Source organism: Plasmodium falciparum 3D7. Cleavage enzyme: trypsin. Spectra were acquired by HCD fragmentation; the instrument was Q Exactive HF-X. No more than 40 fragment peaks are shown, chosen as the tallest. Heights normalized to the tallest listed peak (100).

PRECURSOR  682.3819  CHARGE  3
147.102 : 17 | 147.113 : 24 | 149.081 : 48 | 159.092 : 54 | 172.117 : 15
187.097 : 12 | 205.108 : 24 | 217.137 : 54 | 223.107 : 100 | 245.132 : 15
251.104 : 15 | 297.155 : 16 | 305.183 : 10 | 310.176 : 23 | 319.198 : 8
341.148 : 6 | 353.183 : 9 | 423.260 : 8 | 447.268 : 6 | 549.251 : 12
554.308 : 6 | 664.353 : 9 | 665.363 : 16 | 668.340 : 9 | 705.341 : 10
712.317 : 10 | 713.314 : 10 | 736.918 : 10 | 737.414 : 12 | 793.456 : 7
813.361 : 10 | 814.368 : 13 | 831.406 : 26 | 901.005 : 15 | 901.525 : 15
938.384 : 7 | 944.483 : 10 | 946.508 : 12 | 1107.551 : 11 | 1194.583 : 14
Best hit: MLTNIGVELKGDDKLLTGK [good]
Mods: none | Calculated monoisotopic mass: 2044.1238 Da | Error: +0.0 ppm | From protein: Elongation factor 2 (PF3D7_1451100, Q8IKW5) | Residues: 289-307 | Protein's organism: Plasmodium falciparum | Precursor neutral mass: 2044.124 Da | Order not fixed by the main ion series: M1-L2, T3-N4, G6-K10, G11-L16, T17-G18
Fragment matches: 147.113 is y(1), 217.137 is a(2), 245.132 is b(2), 305.183 is y(3), 736.918 is y(14) 2+, 737.414 is y(14) 2+ M+1, 793.456 is y(15) 2+, 901.005 is y(17) 2+, 946.508 is y(9)